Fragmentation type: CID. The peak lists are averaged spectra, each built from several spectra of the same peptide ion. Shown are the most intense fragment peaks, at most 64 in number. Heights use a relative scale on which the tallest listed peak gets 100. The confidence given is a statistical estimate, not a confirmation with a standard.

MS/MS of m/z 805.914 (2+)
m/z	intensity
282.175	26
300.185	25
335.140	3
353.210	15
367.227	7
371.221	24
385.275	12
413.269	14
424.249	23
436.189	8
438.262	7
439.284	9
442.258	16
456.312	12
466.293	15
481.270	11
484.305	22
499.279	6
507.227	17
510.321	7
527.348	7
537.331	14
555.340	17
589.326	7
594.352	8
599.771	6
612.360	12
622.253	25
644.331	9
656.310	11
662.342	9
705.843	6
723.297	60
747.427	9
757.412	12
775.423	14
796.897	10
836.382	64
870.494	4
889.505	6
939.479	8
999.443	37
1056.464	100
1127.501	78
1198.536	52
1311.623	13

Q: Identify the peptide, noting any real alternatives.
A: {"LSVLAAGYLTDATC[Carbamidomethyl]R": "near certain, 99%"}

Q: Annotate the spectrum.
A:
| m/z | ion |
|---|---|
| 1056.46 | y9 |
| 1127.50 | y10 |
| 836.38 | y7 |
| 723.30 | y6 |
| 1198.54 | y11 |
| 999.44 | y8 |
| 282.18 | b3-H2O |
| 300.19 | b3 |
| 622.25 | y5 |
| 371.22 | int SVLA |
| 484.31 | b5 |
| 555.34 | b6 |
| 507.23 | y4 |
| 466.29 | b5-H2O |
| 413.27 | b4 |
| 537.33 | b6-H2O |
| 775.42 | b8 |
| 1311.62 | y12 |
| 456.31 | a5 |
| 757.41 | b8-H2O |
| 385.28 | a4 |
| 612.36 | b7 |
| 656.31 | y12++ |
| 796.90 | p-H2O++ |
| 747.43 | a8 |
| 594.35 | b7-H2O |
| 436.19 | y3 |
| 527.35 | a6 |
| 599.77 | y11++ |
| 705.84 | y13++ |
| 870.49 | b9-H2O |
| 335.14 | y2 |

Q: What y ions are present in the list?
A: y2, y3, y4, y5, y6, y7, y8, y9, y10, y11, y12 and y13.